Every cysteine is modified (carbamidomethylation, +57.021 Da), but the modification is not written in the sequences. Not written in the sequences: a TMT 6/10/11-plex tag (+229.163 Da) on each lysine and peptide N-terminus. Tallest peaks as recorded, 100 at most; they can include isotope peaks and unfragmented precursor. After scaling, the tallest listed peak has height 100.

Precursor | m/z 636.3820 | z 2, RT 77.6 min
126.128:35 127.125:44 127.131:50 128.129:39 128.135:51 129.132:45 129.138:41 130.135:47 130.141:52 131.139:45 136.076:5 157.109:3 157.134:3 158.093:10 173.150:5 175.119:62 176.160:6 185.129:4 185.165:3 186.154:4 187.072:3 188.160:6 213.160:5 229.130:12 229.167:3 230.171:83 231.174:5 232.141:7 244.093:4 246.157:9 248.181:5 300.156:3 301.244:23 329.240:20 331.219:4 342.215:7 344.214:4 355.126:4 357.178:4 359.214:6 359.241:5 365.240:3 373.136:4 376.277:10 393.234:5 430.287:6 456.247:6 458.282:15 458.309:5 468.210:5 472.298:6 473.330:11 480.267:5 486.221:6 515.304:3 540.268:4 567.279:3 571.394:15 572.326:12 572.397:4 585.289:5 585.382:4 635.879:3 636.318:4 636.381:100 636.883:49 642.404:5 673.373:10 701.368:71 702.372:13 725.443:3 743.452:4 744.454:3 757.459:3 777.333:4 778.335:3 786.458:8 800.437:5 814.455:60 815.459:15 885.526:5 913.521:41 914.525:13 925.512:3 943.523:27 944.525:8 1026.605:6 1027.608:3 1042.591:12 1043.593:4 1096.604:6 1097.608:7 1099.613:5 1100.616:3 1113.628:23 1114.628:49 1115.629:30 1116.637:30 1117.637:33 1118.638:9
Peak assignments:
mz,ion
126.128,reporter
127.125,reporter
127.131,reporter
128.129,reporter
128.135,reporter
129.132,reporter
129.138,reporter
130.135,reporter
130.141,reporter
131.139,reporter
157.109,y1-H2O
157.134,int(IA-CO)
158.093,y1-NH3
175.119,y1
185.129,int(IA)
185.165,int(LV-CO)
187.072,int(EG)
213.160,int(LV)
229.130,y2-NH3
230.171,whole tag
231.174,whole tag iso1
244.093,int(EGG)
246.157,y2
300.156,int(GEL)
301.244,a1
329.240,b1
342.215,y3-NH3
357.178,int(GGEL)
359.241,y3
373.136,int(EGGE)
430.287,a2
458.282,b2
458.309,y4
515.304,b3
571.394,y5
572.326,b4
572.397,y5 iso1
636.381,parent 2+
636.883,parent 2+ iso1
673.373,a5
701.368,b5
702.372,b5 iso1
757.459,y7
786.458,a6
814.455,b6
815.459,b6 iso1
885.526,a7
913.521,b7
914.525,b7 iso1
925.512,y9-H2O
943.523,y9
944.525,y9 iso1
1026.605,b8
1027.608,b8 iso1
Call: VEGGELVIAR, probability 0.99
Formula: C53[13C]4H99N14[15N]O17
Theoretical neutral mass: 1270.7448 Da
Error: +3.7 ppm
Intensity explained: 76%
Backbone bonds with an ion: 9 of 9
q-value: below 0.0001
From protein: MAGUK p55 subfamily member 2 (Mpp2, Q9WV34)
Residues: 157-166
Organism: Mus musculus
Stretches of unproven order: none
Probable co-eluting peptide: EILGTAQSVGCNVDGR/3 at m/z 635.66, with y2 232.141, b2 472.298, b3 585.382, b4 642.404, b5 743.452, y7 777.333

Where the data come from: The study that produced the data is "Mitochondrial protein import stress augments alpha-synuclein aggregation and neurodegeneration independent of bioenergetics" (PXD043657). The sample analysed here came from Mus musculus. Sample conditions: material: spinal cord, Triton X-100 insoluble fraction; extract: 0.5% Triton X-100 insoluble fraction. Proteins were subjected to digestion with trypsin. MS/MS acquired on Orbitrap Fusion Lumos.